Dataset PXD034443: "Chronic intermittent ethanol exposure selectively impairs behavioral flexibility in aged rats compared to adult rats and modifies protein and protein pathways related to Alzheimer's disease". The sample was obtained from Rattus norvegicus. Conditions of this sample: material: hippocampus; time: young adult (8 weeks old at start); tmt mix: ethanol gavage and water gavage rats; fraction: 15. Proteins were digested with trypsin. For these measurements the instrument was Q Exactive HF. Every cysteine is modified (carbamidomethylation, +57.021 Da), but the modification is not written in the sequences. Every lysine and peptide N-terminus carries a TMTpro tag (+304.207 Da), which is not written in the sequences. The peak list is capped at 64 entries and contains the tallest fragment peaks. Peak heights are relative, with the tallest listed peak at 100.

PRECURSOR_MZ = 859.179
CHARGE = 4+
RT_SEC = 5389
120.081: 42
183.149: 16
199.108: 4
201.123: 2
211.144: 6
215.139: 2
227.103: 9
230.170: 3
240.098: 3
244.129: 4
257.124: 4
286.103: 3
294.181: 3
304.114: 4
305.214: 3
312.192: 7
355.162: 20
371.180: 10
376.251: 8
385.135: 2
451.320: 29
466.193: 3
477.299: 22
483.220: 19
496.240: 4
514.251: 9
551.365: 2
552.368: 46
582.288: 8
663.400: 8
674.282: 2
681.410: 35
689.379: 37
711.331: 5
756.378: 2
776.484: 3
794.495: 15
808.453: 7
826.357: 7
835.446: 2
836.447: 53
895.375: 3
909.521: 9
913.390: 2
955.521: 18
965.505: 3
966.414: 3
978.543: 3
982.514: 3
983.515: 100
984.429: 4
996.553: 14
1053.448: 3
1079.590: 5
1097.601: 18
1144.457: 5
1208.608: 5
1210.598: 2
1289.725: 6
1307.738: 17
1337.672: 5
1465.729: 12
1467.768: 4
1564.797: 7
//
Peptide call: ATPDFFPEQQVEDSACPITSDLETK
Certainty: firm
Calculated monoisotopic mass: 3432.6892 Da
Backbone bonds with an ion: 17 of 24
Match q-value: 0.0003
Protein: Ankyrin 3 (Ank3, A0ABK0M8U1)
Location: 2771-2795
Protein's organism: Rattus norvegicus
Neutral mass: 3432.687 Da
Order not fixed by the main ion series: P3-D4, P7-Q9, E12-A15, P17-I18
Annotation:
983.515 b6
836.447 b5
552.368 y2
120.081 F immonium
689.379 b4
681.410 y3
451.320 y1
477.299 b2
355.162 int(PEQ)
483.220 int(PEQQ)
1097.601 y7
955.521 a6
1307.738 y9
183.149 int(PI-CO)
794.495 y4
996.553 y6
1465.729 b10
227.103 int(PE)
909.521 y5
514.251 int(PITSD)
582.288 int(PEQQV)
663.400 y3-H2O
376.251 b1
312.192 int(PIT)
808.453 a5
1564.797 b11
1289.725 y9-H2O
211.144 int(PI)
1337.672 b9
1079.590 y7-H2O
711.331 int(PEQQVE)
257.124 int(QQ)
199.108 int(TP)
1467.768 y10
304.114 int(TSD)
294.181 int(PIT-H2O)
978.543 y6-H2O
305.214 cleaved tag
965.505 b6-H2O
776.484 y4-H2O
286.103 int(TSD-H2O)
215.139 int(IT)